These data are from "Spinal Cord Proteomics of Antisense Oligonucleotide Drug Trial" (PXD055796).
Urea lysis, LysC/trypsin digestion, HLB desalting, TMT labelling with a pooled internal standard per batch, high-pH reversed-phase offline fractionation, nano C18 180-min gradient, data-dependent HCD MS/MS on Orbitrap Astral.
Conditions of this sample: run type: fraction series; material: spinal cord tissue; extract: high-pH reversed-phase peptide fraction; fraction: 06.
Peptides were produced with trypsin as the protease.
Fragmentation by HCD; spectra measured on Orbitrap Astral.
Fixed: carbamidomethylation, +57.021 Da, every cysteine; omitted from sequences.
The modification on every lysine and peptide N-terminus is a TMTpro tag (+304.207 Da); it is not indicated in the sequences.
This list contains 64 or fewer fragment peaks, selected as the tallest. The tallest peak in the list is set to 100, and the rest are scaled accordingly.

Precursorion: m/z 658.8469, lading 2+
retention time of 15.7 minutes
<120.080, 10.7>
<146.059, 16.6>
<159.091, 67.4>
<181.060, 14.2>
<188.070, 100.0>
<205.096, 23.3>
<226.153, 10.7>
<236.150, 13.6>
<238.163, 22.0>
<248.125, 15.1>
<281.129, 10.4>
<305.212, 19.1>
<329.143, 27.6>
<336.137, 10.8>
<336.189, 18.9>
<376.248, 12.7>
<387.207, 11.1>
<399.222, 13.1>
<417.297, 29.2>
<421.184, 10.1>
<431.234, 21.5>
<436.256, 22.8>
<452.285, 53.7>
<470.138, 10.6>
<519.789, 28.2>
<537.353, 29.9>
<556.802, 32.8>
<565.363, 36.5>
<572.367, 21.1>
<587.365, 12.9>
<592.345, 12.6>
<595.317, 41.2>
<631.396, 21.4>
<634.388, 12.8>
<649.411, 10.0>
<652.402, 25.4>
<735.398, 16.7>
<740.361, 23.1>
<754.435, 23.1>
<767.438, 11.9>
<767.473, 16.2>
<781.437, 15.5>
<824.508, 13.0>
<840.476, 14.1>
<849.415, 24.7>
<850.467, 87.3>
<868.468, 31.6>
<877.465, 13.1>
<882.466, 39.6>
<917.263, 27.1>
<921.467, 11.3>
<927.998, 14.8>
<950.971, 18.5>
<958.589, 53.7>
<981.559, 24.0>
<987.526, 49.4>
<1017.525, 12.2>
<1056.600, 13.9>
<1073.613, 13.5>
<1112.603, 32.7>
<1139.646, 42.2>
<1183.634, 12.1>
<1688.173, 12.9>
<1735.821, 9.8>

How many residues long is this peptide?
Peptide length = 8 residues.

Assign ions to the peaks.
b5-H2O (850.467), imm. W (159.091), b1 (452.285), b2 (565.363), b7 (1112.603), b5 (868.468), b3 (652.402), b6 (981.559), y1 (205.096), cleaved tag (305.212), b4 (781.437), a5 (840.476), b3-H2O (634.388), y2 (336.137), imm. F (120.080)

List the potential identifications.
FLSESLMW [very high, 99%]

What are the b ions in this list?
b1, b2, b3, b4, b5, b6 and b7.

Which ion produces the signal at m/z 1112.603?
That peak, m/z 1112.603, is b7: the first 7 residues (FLSESLM), charge 1+.

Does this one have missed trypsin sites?
No, none.

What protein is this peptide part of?
Nck-associated protein 1 (NCKAP1, Q9Y2A7), residues 850 to 857.